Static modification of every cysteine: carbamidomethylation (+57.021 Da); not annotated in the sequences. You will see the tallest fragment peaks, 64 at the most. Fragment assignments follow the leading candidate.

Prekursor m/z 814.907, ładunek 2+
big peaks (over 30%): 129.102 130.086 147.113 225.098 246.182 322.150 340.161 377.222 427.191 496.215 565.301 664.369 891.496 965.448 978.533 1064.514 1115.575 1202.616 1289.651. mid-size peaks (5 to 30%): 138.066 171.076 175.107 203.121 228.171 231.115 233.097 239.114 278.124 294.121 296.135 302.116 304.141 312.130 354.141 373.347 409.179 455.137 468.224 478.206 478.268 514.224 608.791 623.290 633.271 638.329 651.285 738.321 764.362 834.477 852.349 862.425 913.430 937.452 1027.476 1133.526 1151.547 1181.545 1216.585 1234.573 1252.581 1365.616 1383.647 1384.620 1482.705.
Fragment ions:
y1 +K: 147.113
y2 +V: 246.182
y3 +M: 377.222
y4 +T: 478.268
y5 +S: 565.301
y6 +V: 664.369
y8 +GL: 834.477
y9 +G: 891.496
y10 +S: 978.533
y11 +H: 1115.575
y12 +S: 1202.616
y13 +S: 1289.651
b3 +TTH: 340.161
b4 +S: 427.191
b5 +S: 514.224
b6 +H: 651.285
b7 +S: 738.321
b9 +GG: 852.349
b10 +L: 965.448
b11 +V: 1064.514
b12 +S: 1151.547
b13 +T: 1252.581
b14 +M: 1383.647
b15 +V: 1482.705
y1-H2O: 129.102
y1-NH3: 130.086
y2-H2O: 228.171
b3-H2O: 322.150
b4-H2O: 409.179
b5-H2O: 496.215
b6-H2O: 633.271
b12-H2O: 1133.526
b13-H2O: 1234.573
b14-H2O: 1365.616
a2: 175.107
a6: 623.290
a10: 937.452
int MV-CO: 203.121
int HS: 225.098
int MV: 231.115
int TM: 233.097
int TH: 239.114
int HSS-H2O: 294.121
int HSS: 312.130
Candidates, best first:
#1 TTHSSHSGGLVSTMVK (99%)
Elemental formula: C67H113N21O24S
Explained intensity: 87%
Cleavages seen: 13 of 15
Measured neutral mass: 1627.799 Da

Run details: Sample conditions: organism: Helicobacter pylori. The protease used was trypsin.